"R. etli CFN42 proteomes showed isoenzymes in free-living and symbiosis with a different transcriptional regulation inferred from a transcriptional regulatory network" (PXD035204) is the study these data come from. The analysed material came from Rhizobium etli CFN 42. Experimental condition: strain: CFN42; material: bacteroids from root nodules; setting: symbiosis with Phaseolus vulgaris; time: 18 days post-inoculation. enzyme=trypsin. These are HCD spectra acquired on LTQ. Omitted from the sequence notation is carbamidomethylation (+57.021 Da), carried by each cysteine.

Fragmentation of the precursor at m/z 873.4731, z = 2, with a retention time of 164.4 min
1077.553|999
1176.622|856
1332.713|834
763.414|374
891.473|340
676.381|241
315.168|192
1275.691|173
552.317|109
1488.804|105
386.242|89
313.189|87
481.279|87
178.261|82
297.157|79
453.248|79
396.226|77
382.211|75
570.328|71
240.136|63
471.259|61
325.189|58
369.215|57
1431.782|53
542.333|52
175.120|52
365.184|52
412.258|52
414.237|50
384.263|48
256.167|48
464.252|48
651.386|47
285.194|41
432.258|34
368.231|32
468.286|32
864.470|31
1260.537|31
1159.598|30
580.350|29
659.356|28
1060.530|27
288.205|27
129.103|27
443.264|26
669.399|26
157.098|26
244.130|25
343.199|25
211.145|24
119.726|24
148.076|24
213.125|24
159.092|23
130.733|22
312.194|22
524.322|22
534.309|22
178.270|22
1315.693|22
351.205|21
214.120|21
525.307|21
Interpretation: ASVGVGVVWQSPFGSLR - 99%
Mods: none
Monoisotopic mass: 1744.9261 Da
Precursor mass error: +3.2 ppm
Intensity explained: 85%
Cleavages seen: 12 of 16
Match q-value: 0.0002
Protein: Outer membrane protein assembly factor BamA (omp1, Q2K8Y0)
Protein positions: 737-753
Precursor neutral mass: 1744.932 Da
Stretches of unproven order: A1-V3, P12-F13, G14-S15
Assigned peaks:
- 175.12: y1 +R
- 288.21: y2 +L
- 432.26: y4 +GS
- 676.38: y6 +PF
- 763.41: y7 +S
- 891.47: y8 +Q
- 1077.55: y9 +W
- 1176.62: y10 +V
- 1275.69: y11 +V
- 1332.71: y12 +G
- 1431.78: y13 +V
- 1488.80: y14 +G
- 315.17: b4
- 414.24: b5 +V
- 471.26: b6 +G
- 570.33: b7 +V
- 669.40: b8 +V
- 659.36: y6-NH3
- 1060.53: y9-NH3
- 1159.60: y10-NH3
- 1315.69: y12-NH3
- 240.14: b3-H2O
- 297.16: b4-H2O
- 396.23: b5-H2O
- 453.25: b6-H2O
- 552.32: b7-H2O
- 651.39: b8-H2O
- 386.24: a5
- 443.26: a6
- 542.33: a7
- 864.47: precursor-H2O++
- 129.10: int(VG-CO)
- 157.10: int(VG)
- 214.12: int(GVG)
- 244.13: int(SVG)
- 256.17: int(VGV)
- 313.19: int(VGVG)
- 343.20: int(SVGV)
- 159.09: imm(W)